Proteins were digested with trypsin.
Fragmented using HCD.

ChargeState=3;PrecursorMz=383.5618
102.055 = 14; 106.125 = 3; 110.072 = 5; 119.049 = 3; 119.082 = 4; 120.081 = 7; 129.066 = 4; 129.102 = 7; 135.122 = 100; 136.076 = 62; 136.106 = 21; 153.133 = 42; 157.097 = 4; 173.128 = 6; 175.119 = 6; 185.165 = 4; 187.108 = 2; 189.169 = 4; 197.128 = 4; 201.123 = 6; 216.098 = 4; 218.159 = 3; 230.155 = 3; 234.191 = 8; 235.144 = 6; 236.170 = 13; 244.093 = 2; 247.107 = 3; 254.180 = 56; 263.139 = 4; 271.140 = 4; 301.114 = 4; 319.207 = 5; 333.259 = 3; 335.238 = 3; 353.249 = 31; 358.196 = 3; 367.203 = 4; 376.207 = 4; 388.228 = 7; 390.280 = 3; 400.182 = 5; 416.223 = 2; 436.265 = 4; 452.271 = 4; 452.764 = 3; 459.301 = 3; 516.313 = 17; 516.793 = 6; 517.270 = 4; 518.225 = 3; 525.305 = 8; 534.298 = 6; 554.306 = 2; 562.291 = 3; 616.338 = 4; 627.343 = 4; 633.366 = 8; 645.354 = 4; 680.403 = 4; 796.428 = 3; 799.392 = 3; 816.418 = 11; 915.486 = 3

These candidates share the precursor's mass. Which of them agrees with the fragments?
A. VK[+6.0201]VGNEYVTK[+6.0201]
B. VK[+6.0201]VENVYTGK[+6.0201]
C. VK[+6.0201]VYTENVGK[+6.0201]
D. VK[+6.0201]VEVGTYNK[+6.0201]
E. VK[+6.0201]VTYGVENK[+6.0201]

Candidate A: VK[+6.0201]VGNEYVTK[+6.0201]. For the b and y ions, the match counts are 13 for A, 6 for B, 6 for C, 6 for D and 7 for E.

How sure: confident
Identified fragments: 135.122 = y1-H2O | 136.076 = imm Y | 254.180 = y2 | 153.133 = y1 | 353.249 = y3 | 136.106 = y1-NH3 | 516.313 = y4 | 102.055 = imm E | 236.170 = y2-H2O | 816.418 = y7 | 525.305 = y9(2+) | 633.366 = b6 | 234.191 = b2 | 129.102 = internal-VG-CO | 235.144 = internal-YV-CO | 201.123 = internal-VT | 516.793 = y9-NH3(2+) | 173.128 = internal-VT-CO | 400.182 = internal-VGNE | 263.139 = internal-YV | 645.354 = y5 | 119.082 = y2-NH3(2+) | 301.114 = internal-GNE | 271.140 = internal-VGN | 616.338 = b6-NH3 | 157.097 = internal-VG | 216.098 = internal-NE-CO | 627.343 = y5-H2O | 915.486 = y8 | 335.238 = y3-H2O | 799.392 = y7-NH3 | 390.280 = b4 | 333.259 = b3 | 796.428 = b7 | 244.093 = internal-NE